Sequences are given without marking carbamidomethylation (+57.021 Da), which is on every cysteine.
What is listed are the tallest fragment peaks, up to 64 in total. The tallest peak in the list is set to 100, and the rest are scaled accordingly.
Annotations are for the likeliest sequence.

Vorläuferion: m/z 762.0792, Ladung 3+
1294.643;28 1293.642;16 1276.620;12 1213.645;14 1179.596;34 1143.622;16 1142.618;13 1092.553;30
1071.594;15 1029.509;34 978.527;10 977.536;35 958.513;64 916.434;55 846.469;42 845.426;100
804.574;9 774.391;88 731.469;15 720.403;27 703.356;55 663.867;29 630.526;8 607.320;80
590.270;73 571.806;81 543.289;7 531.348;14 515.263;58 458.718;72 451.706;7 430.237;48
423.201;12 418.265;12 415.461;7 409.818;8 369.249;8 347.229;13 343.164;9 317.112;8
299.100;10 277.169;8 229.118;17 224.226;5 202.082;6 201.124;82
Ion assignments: 430.237 (y4), 590.270 (y5), 703.356 (y6), 774.391 (y7), 845.426 (y8), 958.513 (y9), 1071.594 (y10), 423.201 (b9^2), 916.434 (b10), 458.718 (b10^2), 1029.509 (b11), 515.263 (b11^2), 1142.618 (b12), 571.806 (b12^2), 1213.645 (b13), 607.320 (b13^2), 663.867 (b14^2), 720.403 (b15^2), 369.249 (int(AALL)), 1143.622 (b12 13C)
Match: M(ox)RPSGTAGAALLALLAALCPASR, 99%
Modified residues: oxidation on M1; Theoretical neutral mass: 2283.2191 Da; Bonds covered: 11 of 22; Source protein: Epidermal growth factor receptor (EGFR, P00533); Species: Homo sapiens; Observed mass: 2283.216 Da

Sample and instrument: The sample derives from Homo sapiens. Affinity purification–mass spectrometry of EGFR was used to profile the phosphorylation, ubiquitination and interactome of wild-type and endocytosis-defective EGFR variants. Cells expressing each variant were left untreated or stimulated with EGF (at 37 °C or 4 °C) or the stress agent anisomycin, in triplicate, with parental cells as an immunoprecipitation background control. Experimental condition: material: cells; genotype: EGFR T1041A; treatment: EGF; extract: EGFR immunoprecipitate; method: AP-MS, Q Exactive. Proteolysis was carried out with trypsin. Peptides were fragmented with HCD.